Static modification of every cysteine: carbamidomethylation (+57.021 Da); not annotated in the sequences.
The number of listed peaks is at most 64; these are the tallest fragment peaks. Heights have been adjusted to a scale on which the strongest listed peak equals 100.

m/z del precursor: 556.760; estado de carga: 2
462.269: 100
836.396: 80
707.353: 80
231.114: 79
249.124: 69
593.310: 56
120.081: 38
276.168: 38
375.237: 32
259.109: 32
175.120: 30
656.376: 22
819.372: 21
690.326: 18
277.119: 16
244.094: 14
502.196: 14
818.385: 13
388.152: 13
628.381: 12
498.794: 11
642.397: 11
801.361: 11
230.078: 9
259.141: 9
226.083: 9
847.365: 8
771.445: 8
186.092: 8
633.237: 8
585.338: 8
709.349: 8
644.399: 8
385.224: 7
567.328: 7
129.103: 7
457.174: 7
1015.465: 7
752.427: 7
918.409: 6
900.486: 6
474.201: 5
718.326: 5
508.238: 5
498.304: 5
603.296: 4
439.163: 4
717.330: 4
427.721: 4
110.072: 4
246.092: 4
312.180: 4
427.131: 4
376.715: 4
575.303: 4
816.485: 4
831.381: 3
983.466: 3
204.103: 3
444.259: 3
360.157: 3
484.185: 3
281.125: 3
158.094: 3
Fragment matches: y1 +R at 175.120, y2 +T at 276.168, y3 +V at 375.237, y4 +S at 462.269, y5 +M at 593.310, y6 +N at 707.353, y7 +E at 836.396, y8 +F at 983.466, b2 +EF at 277.119, y1-NH3 at 158.094, y2-NH3 at 259.141, y4-H2O at 444.259, y5-H2O at 575.303, y6-NH3 at 690.326, y7-H2O at 818.385, y7-NH3 at 819.372, b2-H2O at 259.109, b3-H2O at 388.152, b4-H2O at 502.196, b5-H2O at 633.237, a2 at 249.124, internal-EN-H2O at 226.083, internal-EN at 244.094, internal-NM at 246.092, imm. F at 120.081
Rank 1: EFENMSVTR
Probability correct: 90%
Chemical formula: C46H73N13O17S | Cleavages seen: 8 of 8 | Protein's organism: Homo sapiens | Measured neutral mass: 1111.505 Da

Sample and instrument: The sample analysed here came from Homo sapiens. Fragmentation was carried out by HCD.